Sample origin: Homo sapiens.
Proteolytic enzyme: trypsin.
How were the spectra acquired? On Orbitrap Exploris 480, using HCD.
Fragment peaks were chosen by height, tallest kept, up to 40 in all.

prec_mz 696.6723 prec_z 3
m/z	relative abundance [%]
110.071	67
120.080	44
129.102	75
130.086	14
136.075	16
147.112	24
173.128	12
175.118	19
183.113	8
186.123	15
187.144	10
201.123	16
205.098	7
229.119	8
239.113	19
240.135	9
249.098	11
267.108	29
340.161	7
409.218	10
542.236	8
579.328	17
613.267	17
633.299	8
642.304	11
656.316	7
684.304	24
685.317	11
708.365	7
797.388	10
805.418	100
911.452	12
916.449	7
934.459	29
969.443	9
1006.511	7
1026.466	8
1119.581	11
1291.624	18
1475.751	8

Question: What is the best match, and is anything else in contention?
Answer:
- HEGFAAALGDGKEPEGIFSR | 99%

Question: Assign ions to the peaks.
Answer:
110.071	imm. H
120.080	imm. F
175.118	y1
186.123	int(GK)
205.098	int(GF)
239.113	a2
249.098	b2-H2O
267.108	b2
409.218	y3
542.236	b5
579.328	y5
613.267	b6
633.299	b13-H2O 2+
642.304	b13 2+
656.316	a7
684.304	b7
708.365	y6
797.388	b8
805.418	y7
911.452	y18 2+
916.449	y8-H2O
934.459	y8
969.443	b10
1026.466	b11
1119.581	y10
1291.624	y12
1475.751	y14

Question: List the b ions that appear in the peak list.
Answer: b2, b5, b6, b7, b8, b10, b11 and b13.

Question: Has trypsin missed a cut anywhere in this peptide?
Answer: The sequence shows 1: after K12.